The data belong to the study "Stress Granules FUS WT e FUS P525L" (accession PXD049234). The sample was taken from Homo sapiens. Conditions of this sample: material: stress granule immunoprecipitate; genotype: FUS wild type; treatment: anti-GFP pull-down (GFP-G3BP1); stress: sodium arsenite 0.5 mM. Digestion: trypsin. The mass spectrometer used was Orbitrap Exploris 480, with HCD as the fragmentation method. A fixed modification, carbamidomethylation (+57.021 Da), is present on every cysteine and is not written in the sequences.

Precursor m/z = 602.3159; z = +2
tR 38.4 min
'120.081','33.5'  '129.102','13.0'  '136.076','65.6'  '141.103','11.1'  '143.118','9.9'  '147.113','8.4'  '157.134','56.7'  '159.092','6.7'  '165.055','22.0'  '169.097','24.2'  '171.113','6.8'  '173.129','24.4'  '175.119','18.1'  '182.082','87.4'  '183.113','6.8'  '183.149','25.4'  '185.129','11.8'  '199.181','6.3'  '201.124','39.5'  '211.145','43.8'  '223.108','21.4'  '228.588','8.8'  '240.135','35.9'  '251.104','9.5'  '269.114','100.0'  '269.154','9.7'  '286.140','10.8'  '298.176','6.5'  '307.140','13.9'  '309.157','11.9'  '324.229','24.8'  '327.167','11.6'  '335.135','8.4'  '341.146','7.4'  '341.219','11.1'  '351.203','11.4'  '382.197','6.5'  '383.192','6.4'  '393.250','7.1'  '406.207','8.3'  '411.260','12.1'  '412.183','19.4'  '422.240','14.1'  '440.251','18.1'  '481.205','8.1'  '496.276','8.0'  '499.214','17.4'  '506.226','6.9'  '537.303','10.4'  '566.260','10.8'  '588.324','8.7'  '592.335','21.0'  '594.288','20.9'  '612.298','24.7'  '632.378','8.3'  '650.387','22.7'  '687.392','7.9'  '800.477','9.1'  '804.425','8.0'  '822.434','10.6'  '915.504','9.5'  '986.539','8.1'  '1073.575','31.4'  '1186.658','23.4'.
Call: GDPAASLPIISY - 0.99
PTMs: none
Elemental formula: C55H86N12O18
Monoisotopic mass: 1202.6183 Da
Backbone bonds with an ion: 7 of 11
Protein: Centrosomal protein of 44 kDa (CEP44, Q9C0F1)
Neutral mass: 1202.617 Da
Cleavage: one end was not made by the enzyme
Matched peaks:
y1	182.082
y2	269.114
y3	382.197
y5	592.335
b4	341.146
b5	412.183
b6	499.214
b7	612.298
b9	822.434
y2-H2O	251.104
b6-H2O	481.205
b7-H2O	594.288
b9-H2O	804.425
PAA internal	240.135
SLP internal	298.176
LPI internal	324.229
PAAS internal	327.167
SLPI internal	411.260
PAASL internal	440.251
PAASLP internal	537.303
immonium Y	136.076